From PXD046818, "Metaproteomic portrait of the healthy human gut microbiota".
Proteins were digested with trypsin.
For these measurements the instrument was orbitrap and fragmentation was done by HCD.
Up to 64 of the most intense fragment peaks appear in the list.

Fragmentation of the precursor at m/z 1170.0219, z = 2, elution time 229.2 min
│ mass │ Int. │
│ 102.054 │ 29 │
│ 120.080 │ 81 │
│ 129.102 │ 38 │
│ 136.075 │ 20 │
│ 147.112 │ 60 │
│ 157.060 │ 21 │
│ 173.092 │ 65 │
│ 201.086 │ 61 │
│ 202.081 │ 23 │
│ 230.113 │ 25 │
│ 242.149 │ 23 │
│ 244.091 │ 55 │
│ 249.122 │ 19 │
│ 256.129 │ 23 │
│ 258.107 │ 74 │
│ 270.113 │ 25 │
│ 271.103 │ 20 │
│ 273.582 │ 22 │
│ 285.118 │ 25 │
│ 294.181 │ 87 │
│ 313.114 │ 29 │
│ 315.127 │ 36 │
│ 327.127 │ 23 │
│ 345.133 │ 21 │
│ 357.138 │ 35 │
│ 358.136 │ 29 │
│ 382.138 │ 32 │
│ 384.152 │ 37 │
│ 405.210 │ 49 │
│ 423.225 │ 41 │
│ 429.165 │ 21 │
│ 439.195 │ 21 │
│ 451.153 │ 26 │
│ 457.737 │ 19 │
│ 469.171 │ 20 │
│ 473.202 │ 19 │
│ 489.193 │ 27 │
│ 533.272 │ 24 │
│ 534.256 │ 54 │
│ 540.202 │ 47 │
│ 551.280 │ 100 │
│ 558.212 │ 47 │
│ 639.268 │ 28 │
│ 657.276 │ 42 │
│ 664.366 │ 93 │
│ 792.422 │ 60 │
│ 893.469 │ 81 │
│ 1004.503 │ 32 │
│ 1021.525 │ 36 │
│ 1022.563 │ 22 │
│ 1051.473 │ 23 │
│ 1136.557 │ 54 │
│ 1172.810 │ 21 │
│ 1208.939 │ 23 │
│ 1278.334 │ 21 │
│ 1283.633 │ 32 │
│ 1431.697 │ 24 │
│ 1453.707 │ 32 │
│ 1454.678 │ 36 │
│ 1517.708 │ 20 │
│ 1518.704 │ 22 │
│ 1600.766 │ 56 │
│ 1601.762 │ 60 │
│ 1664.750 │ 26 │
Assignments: 102.054 [E immonium]; 120.080 [F immonium]; 129.102 [y1-H2O+]; 147.112 [y1+]; 173.092 [a2+]; 201.086 [b2+]; 202.081 [int. GGS]; 230.113 [a3+]; 242.149 [int. QI]; 244.091 [int. DQ]; 258.107 [b3+]; 294.181 [y2+]; 315.127 [b4+]; 384.152 [b5-H2O+]; 405.210 [y3-H2O+]; 423.225 [y3+]; 489.193 [b6+]; 533.272 [y4-H2O+]; 534.256 [y4-NH3+]; 551.280 [y4+]; 558.212 [b7-H2O+]; 657.276 [b8-H2O+]; 664.366 [y5+]; 792.422 [y6+]; 893.469 [y7+]; 1004.503 [y8-NH3+]; 1021.525 [y8+]; 1136.557 [y9+]; 1283.633 [y10+]; 1517.708 [y12+]; 1518.704 [y12+ isotope]; 1600.766 [y13-CH4SO+]; 1601.762 [y13-CH4SO+ isotope]; 1664.750 [y13+]
Peptide call: AEGGSSSVFSM[Oxidation]FDQTQIQEFK (secure)
Molecular formula: C101H151N25O37S
Precursor mass error: -5.6 ppm
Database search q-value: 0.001
Neutral mass: 2338.029 Da
Peptide ends: one end was not made by the enzyme